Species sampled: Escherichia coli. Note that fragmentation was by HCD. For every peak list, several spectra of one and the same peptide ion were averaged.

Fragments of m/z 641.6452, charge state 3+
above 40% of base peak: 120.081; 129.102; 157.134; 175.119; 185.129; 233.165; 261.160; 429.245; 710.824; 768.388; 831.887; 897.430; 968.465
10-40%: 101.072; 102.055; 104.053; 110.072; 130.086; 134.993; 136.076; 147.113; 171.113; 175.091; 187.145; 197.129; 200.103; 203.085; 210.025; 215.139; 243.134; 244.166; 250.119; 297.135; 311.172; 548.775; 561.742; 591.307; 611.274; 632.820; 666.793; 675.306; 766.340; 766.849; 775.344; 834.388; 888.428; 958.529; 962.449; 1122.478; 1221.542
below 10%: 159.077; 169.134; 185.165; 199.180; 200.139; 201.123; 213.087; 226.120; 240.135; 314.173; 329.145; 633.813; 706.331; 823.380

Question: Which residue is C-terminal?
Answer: R = arginine.

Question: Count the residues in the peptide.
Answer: 15 amino acid residues.

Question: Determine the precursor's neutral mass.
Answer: Subtract 1.00728 from the m/z and multiply the result by 3: 1921.914 Da.

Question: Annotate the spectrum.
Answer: 101.072 (immonium Q), 102.055 (immonium E), 120.081 (immonium F), 175.119 (y1+), 200.103 (int AQ), 215.139 (int LE-CO), 233.165 (a2+), 243.134 (int LE), 261.160 (b2+), 314.173 (int LEA), 329.145 (int EAQ), 561.742 (y8++), 591.307 (y4+), 611.274 (y9++), 666.793 (y10-NH3++), 675.306 (y10++), 706.331 (y5+), 710.824 (y11++), 766.340 (y12-H2O++), 766.849 (y12-H2O++ isotope), 775.344 (y12++), 823.380 (y13-NH3++), 831.887 (y13++), 834.388 (y6+), 888.428 (y14++), 962.449 (y7+), 1122.478 (y8+), 1221.542 (y9+)

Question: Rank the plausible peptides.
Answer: FLLEAQVC[Carbamidomethyl]QQDC[Carbamidomethyl]QKR
Confidence: near certain

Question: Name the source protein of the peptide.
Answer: NAD kinase (nadK, P0A7B3), residues 127 to 141.

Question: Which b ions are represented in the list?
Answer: b2.

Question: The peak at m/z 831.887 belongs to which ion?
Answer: The peak at m/z 831.887 is assigned to y13++, which represents the last 13 residues (LEAQVCQQDCQKR), charge 2+.